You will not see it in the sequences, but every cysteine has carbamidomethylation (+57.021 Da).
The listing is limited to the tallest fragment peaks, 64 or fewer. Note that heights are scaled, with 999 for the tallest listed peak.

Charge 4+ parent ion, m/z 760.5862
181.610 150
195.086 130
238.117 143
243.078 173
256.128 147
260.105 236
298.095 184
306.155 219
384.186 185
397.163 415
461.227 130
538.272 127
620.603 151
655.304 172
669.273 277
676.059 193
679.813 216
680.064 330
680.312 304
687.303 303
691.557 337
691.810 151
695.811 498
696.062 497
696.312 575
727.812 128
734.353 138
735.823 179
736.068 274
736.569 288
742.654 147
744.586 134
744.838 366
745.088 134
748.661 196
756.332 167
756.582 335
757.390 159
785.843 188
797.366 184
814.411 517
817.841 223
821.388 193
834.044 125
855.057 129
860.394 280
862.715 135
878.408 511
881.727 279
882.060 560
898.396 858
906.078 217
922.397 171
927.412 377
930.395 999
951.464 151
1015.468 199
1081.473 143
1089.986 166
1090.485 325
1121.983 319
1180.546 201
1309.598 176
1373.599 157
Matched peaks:
mz,ion
734.353,y6
821.388,y7
878.408,y8
1015.468,y9
1373.599,y12
687.303,y12(2+)
817.841,y14(2+)
930.395,y16(2+)
620.603,y16(3+)
1121.983,y20(2+)
862.715,y24(3+)
881.727,y25(3+)
927.412,y26(3+)
695.811,y26(4+)
735.823,y27(4+)
260.105,b2
397.163,b3
669.273,b7
797.366,b8
1180.546,b12
1081.473,b20(2+)
757.390,y7-CH4SO
814.411,y8-CH4SO
860.394,y8-H2O
951.464,y9-CH4SO
1309.598,y12-CH4SO
655.304,y12-CH4SO(2+)
785.843,y14-CH4SO(2+)
898.396,y16-CH4SO(2+)
1089.986,y20-CH4SO(2+)
744.586,p-CH4SO(4+)
756.332,p-NH3(4+)
238.117,internal-PGT-H2O
256.128,internal-PGT
384.186,internal-PGTQ
696.062,y26(4+) M+1
696.312,y26(4+) M+2
736.068,y27(4+) M+1
744.838,p-CH4SO(4+) M+1
745.088,p-CH4SO(4+) M+2
756.582,p-NH3(4+) M+1
882.060,y25(3+) M+1
1090.485,y20-CH4SO(2+) M+1
Peptide: VCHGSGAKPGTQPQTCPTCHGSGQVQM(ox)R - 0.90
Elemental formula: C120H195N43O42S4
Matched intensity: 76%
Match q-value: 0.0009
Specificity: one end was not made by the enzyme

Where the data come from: The sample was digested using trypsin. The mass spectrometer used was Orbitrap Fusion Lumos, with HCD as the fragmentation method.